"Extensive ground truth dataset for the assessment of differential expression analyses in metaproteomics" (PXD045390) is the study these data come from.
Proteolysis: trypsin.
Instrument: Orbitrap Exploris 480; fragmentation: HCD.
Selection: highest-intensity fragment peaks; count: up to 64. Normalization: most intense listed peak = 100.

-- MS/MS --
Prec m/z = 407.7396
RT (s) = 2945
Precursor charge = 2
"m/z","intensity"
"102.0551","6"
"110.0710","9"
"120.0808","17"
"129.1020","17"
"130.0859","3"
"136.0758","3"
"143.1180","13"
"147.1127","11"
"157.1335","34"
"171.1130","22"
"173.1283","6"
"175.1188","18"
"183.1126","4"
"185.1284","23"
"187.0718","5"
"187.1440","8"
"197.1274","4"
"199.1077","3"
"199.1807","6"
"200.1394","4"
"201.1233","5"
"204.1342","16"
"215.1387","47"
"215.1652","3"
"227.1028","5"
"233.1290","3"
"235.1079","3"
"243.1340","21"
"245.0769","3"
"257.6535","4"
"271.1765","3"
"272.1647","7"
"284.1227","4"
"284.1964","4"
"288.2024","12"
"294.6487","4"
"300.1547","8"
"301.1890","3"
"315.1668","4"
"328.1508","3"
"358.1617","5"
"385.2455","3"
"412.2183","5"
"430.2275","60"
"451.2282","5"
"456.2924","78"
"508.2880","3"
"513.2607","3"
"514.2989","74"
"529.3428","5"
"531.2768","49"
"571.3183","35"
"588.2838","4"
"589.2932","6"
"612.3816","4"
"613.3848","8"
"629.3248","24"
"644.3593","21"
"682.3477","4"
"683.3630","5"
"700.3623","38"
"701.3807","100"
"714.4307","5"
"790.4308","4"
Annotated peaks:
701.3807: y7
430.2275: y4
531.2768: y5
171.1130: b2
644.3593: y6
129.1020: y1-H2O
204.1342: y2
143.1180: a2
147.1127: y1
102.0551: imm E
412.2183: y4-H2O
683.3630: y7-H2O
284.1964: b3
315.1668: y3-H2O
284.1227: int(PEG)
130.0859: y1-NH3
513.2607: y5-H2O
385.2455: b4
328.1508: int(TPE)
Ranked matches:
- LGITPEGK (0.90)
Modified residues: none | Calculated monoisotopic mass: 813.4596 Da | Precursor error: +6.2 ppm | Cleavages seen: 6 of 7 | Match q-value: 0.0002 | Measured neutral mass: 813.465 Da | Order taken from the database: P5-E6